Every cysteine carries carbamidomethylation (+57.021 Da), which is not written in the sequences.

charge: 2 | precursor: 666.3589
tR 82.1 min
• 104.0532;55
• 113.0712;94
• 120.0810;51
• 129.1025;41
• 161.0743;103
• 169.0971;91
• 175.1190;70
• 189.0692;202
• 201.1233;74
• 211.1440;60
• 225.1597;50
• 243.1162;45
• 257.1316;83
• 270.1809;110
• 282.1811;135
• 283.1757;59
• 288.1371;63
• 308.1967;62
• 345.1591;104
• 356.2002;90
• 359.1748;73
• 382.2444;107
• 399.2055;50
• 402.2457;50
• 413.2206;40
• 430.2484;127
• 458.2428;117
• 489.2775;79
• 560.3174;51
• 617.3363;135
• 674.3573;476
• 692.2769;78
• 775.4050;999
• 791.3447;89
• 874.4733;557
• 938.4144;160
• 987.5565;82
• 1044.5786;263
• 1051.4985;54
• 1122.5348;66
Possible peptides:
  GMVGLVTGGASGLGR, 99%
Molecular formula: C55H98N18O18S
Precursor error: +0.4 ppm
Bonds covered: 11 of 14
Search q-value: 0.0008
Source protein: 3-hydroxyacyl-CoA dehydrogenase type-2 (A0A8P4GI44)
Position in protein: 28-42
Protein's organism: Dicentrarchus labrax
Precursor neutral mass: 1330.703 Da
Cleavage: one end was not made by the enzyme
Peak identities:
imm. M 104.0532
a2 161.0743
y1 175.1190
b2 189.0692
VT internal 201.1233
VGL internal 270.1809
b3 288.1371
b4 345.1591
y4 402.2457
a5 430.2484
b5 458.2428
y5 489.2775
y6 560.3174
y7 617.3363
y8 674.3573
y9 775.4050
y10 874.4733
y11 987.5565
y12 1044.5786

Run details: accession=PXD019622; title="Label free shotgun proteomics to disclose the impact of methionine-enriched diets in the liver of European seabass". The sample comes from Dicentrarchus labrax. The sample: material: liver; time: 85 days of feeding. Digest: trypsin. Analysis was carried out on Q Exactive.